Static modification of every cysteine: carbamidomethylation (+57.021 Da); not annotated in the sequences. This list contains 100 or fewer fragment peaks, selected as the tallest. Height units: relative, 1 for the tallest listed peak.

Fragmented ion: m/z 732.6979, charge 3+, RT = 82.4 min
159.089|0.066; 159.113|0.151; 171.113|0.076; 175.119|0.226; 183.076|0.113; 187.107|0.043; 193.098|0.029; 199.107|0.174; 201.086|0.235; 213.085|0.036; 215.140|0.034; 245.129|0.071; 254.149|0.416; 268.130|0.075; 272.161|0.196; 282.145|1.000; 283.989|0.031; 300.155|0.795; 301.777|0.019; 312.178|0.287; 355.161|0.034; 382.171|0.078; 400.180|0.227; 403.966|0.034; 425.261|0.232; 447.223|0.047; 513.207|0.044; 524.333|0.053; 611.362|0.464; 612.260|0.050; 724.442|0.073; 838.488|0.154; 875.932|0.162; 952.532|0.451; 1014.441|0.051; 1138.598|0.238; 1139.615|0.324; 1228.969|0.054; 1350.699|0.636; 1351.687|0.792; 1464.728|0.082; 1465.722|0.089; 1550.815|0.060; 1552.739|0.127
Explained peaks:
y1 +R 175.12
y2 +H 312.18
y3 +I 425.26
y4 +V 524.33
y5 +S 611.36
y6 +L 724.44
y7 +N 838.49
y8 +N 952.53
y9 +W 1138.60
y11 +PD 1350.70
y12 +N 1464.73
b2 +(+42.01)-AS 201.09
b3 +V 300.16
b4 +F 447.22
b2-H2O 183.08
b3-H2O 282.15
a3 272.16
int. SV-CO 159.11
int. PT-CO 171.11
int. SV 187.11
int. PT 199.11
int. PD 213.09
int. FP 245.13
int. PTSN 400.18
int. NPDW 513.21
int. PTSNPD 612.26
imm(W) 159.09
y12+i 1465.72
Call: (+42.01)-ASVFPTSNPDWNNLSVIHR
P(correct): 99%
Modified residues: acetylation on the N-terminus
Theoretical neutral mass: 2195.0760 Da
Precursor mass error: -1.9 ppm
Source protein: beta-galactosidase (SMACR_06980, A0A8S8ZLJ7)
Protein positions: 2-20
Observed mass: 2195.072 Da
Order taken from the database: A1-S2, P5-S7, P9-D10

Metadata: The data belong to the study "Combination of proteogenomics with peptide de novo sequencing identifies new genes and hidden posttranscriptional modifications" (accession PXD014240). The biological material was derived from Sordaria macrospora. Sample details: strain: R19027 (wild type); genotype: wild type; genome: PRJNA391581; material: mycelium; time: 7 days; medium: BMM liquid medium; method: trypsin digestion, pH 8. Digested with trypsin.